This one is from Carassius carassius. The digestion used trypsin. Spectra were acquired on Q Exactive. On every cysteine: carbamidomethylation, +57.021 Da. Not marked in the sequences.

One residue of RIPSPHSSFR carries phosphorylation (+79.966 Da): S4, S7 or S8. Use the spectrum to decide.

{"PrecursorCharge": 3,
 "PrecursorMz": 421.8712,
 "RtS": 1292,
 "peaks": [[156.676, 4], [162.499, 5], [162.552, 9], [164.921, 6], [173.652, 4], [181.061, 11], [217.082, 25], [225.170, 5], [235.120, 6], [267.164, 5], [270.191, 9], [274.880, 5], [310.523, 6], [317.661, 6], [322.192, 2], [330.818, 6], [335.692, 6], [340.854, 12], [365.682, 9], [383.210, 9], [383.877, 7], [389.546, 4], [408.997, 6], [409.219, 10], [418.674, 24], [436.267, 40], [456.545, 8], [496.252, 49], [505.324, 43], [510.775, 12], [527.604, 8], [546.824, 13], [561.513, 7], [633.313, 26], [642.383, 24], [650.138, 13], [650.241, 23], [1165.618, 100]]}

Modified at S4: RIPS(ph)PHSSFR. Agreement with y6^2 at 365.682 and y5 at 633.313 is found for S4 but not for S7. The site that agrees with y6^2 at 365.682, y3 at 409.219 and y5 at 633.313 is S4 and not S8.

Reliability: 99%
Ion assignments: 267.16 = b5-H3PO4^2, 270.19 = b2, 322.19 = y2, 335.69 = b6-H3PO4^2, 365.68 = y6^2, 409.22 = y3, 436.27 = b4-H3PO4, 496.25 = y4, 633.31 = y5